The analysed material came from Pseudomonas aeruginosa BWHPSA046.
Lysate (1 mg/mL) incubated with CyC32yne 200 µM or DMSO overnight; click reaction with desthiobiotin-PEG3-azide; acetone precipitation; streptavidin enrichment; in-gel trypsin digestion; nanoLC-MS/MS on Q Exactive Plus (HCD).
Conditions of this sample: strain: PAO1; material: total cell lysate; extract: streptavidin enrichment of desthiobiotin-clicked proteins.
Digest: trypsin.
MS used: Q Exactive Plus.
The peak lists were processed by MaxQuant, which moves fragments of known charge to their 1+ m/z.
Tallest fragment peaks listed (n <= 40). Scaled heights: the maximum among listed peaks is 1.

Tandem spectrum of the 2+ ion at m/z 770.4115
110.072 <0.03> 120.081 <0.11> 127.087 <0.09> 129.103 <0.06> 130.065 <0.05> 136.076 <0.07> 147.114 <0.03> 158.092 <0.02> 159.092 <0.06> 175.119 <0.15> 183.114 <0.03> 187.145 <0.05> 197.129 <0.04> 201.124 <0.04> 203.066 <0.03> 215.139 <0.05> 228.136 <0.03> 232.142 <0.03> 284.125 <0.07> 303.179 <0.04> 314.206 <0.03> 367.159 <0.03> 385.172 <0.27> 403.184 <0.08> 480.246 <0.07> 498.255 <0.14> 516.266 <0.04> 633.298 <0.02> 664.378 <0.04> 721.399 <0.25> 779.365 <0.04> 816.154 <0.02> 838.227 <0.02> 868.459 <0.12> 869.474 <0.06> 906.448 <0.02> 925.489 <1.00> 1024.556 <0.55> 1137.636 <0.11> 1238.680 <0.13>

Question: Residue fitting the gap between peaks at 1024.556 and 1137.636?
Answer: Measured gap 113.080 versus residue mass 113.084: a match to leucine or isoleucine (L/I).

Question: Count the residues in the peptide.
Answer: A total of 14 residues.

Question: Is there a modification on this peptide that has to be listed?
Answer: Modifications to report: none.

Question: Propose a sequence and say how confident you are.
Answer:
1. DSVTLVGFGTFLQR [very strong, 99%]

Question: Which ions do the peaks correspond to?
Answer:
immonium F: 120.08
y1-NH3: 158.09
y1: 175.12
VT-H2O internal: 183.11
TL-CO internal: 187.15
TL-H2O internal: 197.13
VT internal: 201.12
b2: 203.07
TL internal: 215.14
b3-H2O: 284.13
y2: 303.18
VTL internal: 314.21
b4-H2O: 385.17
b4: 403.18
b5-H2O: 498.26
b5: 516.27
y5: 664.38
y6: 721.40
y7: 868.46
y8: 925.49
y9: 1024.56
y10: 1137.64
y11: 1238.68